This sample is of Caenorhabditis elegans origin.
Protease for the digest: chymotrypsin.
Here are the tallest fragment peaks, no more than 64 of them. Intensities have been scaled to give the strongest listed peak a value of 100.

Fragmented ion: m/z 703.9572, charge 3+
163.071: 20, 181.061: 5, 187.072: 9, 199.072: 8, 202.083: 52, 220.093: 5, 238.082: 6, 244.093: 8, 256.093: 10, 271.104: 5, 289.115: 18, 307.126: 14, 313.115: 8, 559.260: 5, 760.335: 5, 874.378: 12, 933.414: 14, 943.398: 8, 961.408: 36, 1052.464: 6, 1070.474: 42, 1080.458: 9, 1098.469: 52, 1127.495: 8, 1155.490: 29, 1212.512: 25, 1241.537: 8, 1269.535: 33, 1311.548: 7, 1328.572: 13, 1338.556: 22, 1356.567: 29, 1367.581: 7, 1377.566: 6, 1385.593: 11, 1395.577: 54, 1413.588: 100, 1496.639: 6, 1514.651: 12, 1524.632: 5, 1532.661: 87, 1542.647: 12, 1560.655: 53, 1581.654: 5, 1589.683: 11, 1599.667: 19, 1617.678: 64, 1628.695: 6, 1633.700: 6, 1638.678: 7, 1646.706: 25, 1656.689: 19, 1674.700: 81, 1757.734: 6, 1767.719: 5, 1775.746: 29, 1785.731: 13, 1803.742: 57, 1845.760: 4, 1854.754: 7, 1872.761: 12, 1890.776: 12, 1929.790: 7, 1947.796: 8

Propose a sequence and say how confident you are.
GGGSGSRGGSGGSHGGGSGFGGESGGS, 0.99

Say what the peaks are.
{"y2": 163.071, "y3": 220.093, "y4": 307.126, "b7": 559.260, "b10": 760.335, "b12": 874.378, "b13": 961.408, "b14": 1098.469, "b15": 1155.490, "b16": 1212.512, "b17": 1269.535, "b18": 1356.567, "b19": 1413.588, "b20": 1560.655, "b21": 1617.678, "b22": 1674.700, "b23": 1803.742, "b24": 1890.776, "b25": 1947.796, "y3-H2O": 202.083, "y4-H2O": 289.115, "b13-H2O": 943.398, "b14-H2O": 1080.458, "b18-H2O": 1338.556, "b19-H2O": 1395.577, "b20-H2O": 1542.647, "b21-H2O": 1599.667, "b22-H2O": 1656.689, "b23-H2O": 1785.731, "b24-H2O": 1872.761, "b25-H2O": 1929.790, "a13": 933.414, "a14": 1070.474, "a15": 1127.495, "a17": 1241.537, "a18": 1328.572, "a19": 1385.593, "a20": 1532.661, "a21": 1589.683, "a22": 1646.706, "a23": 1775.746, "internal GE": 187.072, "internal GGE": 244.093}

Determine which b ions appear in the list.
b7, b10, b12, b13, b14, b15, b16, b17, b18, b19, b20, b21, b22, b23, b24 and b25.

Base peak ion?
The peak at m/z 1413.588 comes from b19, that is, the first 19 residues (GGGSGSRGGSGGSHGGGSG), charge 1+.

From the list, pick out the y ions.
y2, y3 and y4.